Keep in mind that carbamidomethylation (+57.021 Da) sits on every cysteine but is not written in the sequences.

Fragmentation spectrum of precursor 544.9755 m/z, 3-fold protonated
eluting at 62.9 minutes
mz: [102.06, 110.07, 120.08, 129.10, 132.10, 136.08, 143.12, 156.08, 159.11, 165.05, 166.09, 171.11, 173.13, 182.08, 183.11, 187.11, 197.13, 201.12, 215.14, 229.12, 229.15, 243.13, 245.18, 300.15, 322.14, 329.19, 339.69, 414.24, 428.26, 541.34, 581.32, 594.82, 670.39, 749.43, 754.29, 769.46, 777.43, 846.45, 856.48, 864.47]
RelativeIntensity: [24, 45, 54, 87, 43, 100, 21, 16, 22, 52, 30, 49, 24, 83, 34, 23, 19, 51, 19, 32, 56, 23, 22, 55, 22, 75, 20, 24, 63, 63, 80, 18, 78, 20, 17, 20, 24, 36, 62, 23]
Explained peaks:
  129.10 a2
  581.32 b7
  670.39 y6
  329.19 y3
  428.26 y4
  541.34 y5
  856.48 y8
  846.45 b10-H2O
  777.43 b9
  102.06 imm(E)
  864.47 b10
  339.69 b8(2+)
  769.46 y7
  594.82 b13-NH3(2+)
Peptide: GVRPGGGPVSVELVGPR
Certainty: very high, 99%
Next best: n/a
Calculated monoisotopic mass: 1631.9107 Da
Error: -3.7 ppm
Bonds covered: 8 of 16
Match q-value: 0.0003
Cleavage: one end was not made by the enzyme

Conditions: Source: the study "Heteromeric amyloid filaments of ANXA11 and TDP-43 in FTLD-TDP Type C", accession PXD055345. Sample origin: Homo sapiens. Conditions of this sample: material: prefrontal cortex, sarkosyl-insoluble filament extract; clinical group: FTLD-TDP type C; extract: sarkosyl-insoluble, chymotrypsin digest; fraction: 1. Proteolysis was carried out with chymotrypsin. Run on Q Exactive Plus, fragmented with HCD.